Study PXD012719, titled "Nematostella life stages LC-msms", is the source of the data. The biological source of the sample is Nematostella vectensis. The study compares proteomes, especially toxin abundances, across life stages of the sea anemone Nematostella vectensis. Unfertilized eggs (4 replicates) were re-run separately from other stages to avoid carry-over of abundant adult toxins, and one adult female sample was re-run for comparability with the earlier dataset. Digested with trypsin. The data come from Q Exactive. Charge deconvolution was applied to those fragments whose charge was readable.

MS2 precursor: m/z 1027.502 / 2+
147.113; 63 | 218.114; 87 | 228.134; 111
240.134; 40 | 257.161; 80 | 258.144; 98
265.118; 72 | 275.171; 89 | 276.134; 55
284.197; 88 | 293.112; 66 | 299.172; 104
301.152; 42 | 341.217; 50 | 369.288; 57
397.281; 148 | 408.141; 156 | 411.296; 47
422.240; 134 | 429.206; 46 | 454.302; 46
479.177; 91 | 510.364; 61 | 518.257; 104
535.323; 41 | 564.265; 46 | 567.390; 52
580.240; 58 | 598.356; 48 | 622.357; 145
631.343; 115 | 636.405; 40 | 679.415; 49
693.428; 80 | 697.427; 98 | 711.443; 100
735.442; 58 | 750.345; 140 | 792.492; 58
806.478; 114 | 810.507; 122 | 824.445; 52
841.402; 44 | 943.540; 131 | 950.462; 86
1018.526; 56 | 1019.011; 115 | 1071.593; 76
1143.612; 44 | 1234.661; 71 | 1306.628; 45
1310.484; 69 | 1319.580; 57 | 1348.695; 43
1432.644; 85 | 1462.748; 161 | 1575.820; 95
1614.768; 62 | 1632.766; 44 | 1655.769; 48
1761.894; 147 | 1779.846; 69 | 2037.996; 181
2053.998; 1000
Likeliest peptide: YEDALNNYQHALSLFQK
Confidence in the match: 50%
Alternatives: YEDAINNYQHALSLFQK, 50%
I/L variants: identical fragment masses.
Measured neutral mass: 2052.989 Da
Peak annotations, taking the likeliest candidate:
147.113  y1
275.171  y2
422.240  y3
535.323  y4
622.357  y5
735.442  y6
806.478  y7
943.540  y8
1071.593  y9
1234.661  y10
1348.695  y11
1462.748  y12
1575.820  y13
1761.894  y15
293.112  b2
408.141  b3
479.177  b4
1319.580  b11
1432.644  b12
1632.766  b14
1779.846  b15
257.161  y2-H2O
258.144  y2-NH3
1614.768  b14-H2O
265.118  a2
2053.998  p
299.172  int ALN